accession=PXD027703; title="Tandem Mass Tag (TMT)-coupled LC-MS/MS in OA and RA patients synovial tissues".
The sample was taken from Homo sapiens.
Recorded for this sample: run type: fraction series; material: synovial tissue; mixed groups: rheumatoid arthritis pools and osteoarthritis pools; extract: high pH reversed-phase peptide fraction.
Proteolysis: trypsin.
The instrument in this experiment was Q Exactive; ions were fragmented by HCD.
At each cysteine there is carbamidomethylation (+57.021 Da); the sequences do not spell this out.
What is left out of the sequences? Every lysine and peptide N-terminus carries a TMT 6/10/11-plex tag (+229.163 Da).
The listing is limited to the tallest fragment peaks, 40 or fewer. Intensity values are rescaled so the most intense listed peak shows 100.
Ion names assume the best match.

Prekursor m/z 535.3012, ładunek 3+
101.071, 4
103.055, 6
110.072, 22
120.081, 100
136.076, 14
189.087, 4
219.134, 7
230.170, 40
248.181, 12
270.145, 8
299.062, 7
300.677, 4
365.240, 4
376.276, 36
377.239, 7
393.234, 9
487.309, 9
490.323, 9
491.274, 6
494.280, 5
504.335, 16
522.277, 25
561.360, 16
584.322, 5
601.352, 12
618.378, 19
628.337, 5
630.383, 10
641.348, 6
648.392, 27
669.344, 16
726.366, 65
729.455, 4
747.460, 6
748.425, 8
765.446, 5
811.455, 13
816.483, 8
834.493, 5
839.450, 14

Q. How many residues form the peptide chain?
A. The peptide is 9 residues long.

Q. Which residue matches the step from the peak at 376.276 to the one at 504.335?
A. Subtraction gives 128.059, which matches the residue mass of glutamine (Q) (128.059).

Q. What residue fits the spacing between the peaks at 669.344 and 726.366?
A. Gap 57.022: glycine (G), residue mass 57.021.

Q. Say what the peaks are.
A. imm Q at 101.071; imm F at 120.081; imm Y at 136.076; cleaved tag at 230.170; a1 at 365.240; y1 at 376.276; b1 at 393.234; y2-NH3 at 487.309; a2 at 494.280; y2 at 504.335; b2 at 522.277; y3-NH3 at 601.352; y3 at 618.378; a3 at 641.348; b3 at 669.344; b4 at 726.366; y4-NH3 at 748.425; y4 at 765.446; a5 at 811.455; b5 at 839.450

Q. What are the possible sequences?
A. YEFGIFNQK
ID confidence: secure, 99%
Also possible: none found

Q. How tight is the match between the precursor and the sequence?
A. The theoretical m/z is 535.3010, which gives an error of +0.4 ppm.